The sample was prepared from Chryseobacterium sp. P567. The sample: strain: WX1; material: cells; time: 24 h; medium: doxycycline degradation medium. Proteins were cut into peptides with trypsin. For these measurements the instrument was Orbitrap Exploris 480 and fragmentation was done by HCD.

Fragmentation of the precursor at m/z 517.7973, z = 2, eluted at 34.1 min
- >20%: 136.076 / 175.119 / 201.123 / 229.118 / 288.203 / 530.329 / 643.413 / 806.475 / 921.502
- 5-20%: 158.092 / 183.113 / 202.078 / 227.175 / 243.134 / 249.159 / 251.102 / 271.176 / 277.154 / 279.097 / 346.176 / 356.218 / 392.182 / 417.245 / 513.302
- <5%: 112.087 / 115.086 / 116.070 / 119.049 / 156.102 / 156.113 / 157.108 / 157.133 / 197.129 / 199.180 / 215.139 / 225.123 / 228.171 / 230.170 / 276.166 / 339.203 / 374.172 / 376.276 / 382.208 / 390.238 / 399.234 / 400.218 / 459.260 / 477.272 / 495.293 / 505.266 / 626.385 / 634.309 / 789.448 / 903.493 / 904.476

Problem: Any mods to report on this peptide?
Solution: No, there is none to report.

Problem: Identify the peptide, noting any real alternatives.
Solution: IDYLLELR (near certain, 99%)

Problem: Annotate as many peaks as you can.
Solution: 175.119 = y1 +R; 288.203 = y2 +L; 417.245 = y3 +E; 530.329 = y4 +L; 643.413 = y5 +L; 806.475 = y6 +Y; 921.502 = y7 +D; 229.118 = b2 +ID; 392.182 = b3 +Y; 505.266 = b4 +L; 157.108 = y1-H2O; 158.092 = y1-NH3; 271.176 = y2-NH3; 399.234 = y3-H2O; 400.218 = y3-NH3; 513.302 = y4-NH3; 626.385 = y5-NH3; 789.448 = y6-NH3; 903.493 = y7-H2O; 904.476 = y7-NH3; 374.172 = b3-H2O; 201.123 = a2; 477.272 = a4; 199.180 = internal LL-CO; 215.139 = internal LE-CO; 225.123 = internal LE-H2O; 227.175 = internal LL; 243.134 = internal LE; 249.159 = internal YL-CO; 251.102 = internal DY-CO; 277.154 = internal YL; 279.097 = internal DY; 356.218 = internal LLE; 390.238 = internal YLL; 112.087 = imm. R-NH3; 136.076 = imm. Y

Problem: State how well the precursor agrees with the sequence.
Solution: The computed m/z is 517.7977; the error is therefore -0.7 ppm.